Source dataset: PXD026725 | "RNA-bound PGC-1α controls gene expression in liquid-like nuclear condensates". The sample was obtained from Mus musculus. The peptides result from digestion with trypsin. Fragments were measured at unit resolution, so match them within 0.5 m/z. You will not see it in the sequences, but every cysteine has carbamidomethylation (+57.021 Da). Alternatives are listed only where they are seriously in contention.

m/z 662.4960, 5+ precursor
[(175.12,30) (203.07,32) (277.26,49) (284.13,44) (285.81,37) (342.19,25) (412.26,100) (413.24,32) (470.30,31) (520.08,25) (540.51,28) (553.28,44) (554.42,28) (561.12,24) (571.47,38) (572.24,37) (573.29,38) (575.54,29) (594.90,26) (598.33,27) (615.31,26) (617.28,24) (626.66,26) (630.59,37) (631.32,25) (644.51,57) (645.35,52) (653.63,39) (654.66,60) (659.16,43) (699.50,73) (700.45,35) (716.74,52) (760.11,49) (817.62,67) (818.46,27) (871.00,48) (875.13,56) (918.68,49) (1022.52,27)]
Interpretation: KAAAQTQPADSSDDSSDDSDSSSEEEKKPPAK [90%]
Mods: none | Calculated monoisotopic mass: 3307.4448 Da | Share of listed intensity explained: 41% | Bond coverage: 11 of 31 | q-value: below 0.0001 | Protein match: Nucleolar and coiled-body phosphoprotein 1 (Nolc1, E9Q5C9) | Neutral mass: 3307.444 Da | Stretches of unproven order: K1-A4, P8-S15, S19-S21, S22-K27, P29-K32
Assignments:
[(175.12,30)[unassigned] (203.07,32)[unassigned] (277.26,49)[unassigned] (284.13,44)[unassigned] (285.81,37)[unassigned] (342.19,25)[b(4)] (412.26,100)[y(4)] (413.24,32)[y(4) isotope] (470.30,31)[b(5)] (520.08,25)[unassigned] (540.51,28)[y(5)] (553.28,44)[unassigned] (554.42,28)[unassigned] (561.12,24)[unassigned] (571.47,38)[b(6)] (572.24,37)[unassigned] (573.29,38)[unassigned] (575.54,29)[unassigned] (594.90,26)[unassigned] (598.33,27)[unassigned] (615.31,26)[y(11)(2+)] (617.28,24)[unassigned] (626.66,26)[unassigned] (630.59,37)[unassigned] (631.32,25)[unassigned] (644.51,57)[unassigned] (645.35,52)[unassigned] (653.63,39)[unassigned] (654.66,60)[unassigned] (659.16,43)[unassigned] (699.50,73)[b(7)] (700.45,35)[b(7) isotope] (716.74,52)[unassigned] (760.11,49)[y(14)(2+)] (817.62,67)[y(15)(2+)] (818.46,27)[unassigned] (871.00,48)[y(25)(3+)] (875.13,56)[y(16)(2+)] (918.68,49)[y(17)(2+)] (1022.52,27)[unassigned]]